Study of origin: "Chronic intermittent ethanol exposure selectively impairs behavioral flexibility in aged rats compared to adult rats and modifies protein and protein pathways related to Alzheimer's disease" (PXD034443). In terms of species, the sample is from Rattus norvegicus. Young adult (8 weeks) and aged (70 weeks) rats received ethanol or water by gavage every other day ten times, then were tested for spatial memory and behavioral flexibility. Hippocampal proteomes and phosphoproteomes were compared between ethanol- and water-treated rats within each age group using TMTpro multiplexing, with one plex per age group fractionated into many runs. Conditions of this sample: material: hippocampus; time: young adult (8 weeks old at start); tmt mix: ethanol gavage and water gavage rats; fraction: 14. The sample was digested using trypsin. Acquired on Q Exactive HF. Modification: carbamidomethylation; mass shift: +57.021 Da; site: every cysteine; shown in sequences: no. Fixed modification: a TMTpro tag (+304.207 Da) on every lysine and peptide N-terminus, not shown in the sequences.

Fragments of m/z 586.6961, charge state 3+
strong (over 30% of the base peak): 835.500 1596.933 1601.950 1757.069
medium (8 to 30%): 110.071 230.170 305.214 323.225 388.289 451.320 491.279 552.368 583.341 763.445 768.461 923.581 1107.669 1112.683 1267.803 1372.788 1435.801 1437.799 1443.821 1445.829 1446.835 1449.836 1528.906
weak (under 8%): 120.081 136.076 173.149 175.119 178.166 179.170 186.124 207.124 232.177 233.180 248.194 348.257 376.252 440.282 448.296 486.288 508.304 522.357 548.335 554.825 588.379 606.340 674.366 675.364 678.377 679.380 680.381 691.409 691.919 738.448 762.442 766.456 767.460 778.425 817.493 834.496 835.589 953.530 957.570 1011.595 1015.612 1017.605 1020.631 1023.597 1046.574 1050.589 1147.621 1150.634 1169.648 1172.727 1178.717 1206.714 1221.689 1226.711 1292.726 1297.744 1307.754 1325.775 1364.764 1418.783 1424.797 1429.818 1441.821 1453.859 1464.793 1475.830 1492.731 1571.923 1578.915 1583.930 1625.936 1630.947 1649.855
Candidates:
* ADKPWTK - 99%
Chemical formula: C63[13C]21H135N13[15N]6O20; Monoisotopic mass: 1757.0657 Da; Precursor mass error: +0.4 ppm; Intensity explained: 20%; Bond coverage: 6 of 6; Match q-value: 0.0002; Precursor neutral mass: 1757.066 Da
Explained peaks: 835.500 y4; 451.320 y1; 491.279 b2; 305.214 tag ion; 1267.803 y5; 552.368 y2; 923.581 b3; 376.252 b1; 738.448 y3; 1178.717 a5; 1206.714 b5; 691.919 y6(2+); 348.257 a1; 1307.754 b6; 817.493 y4-H2O; 1020.631 b4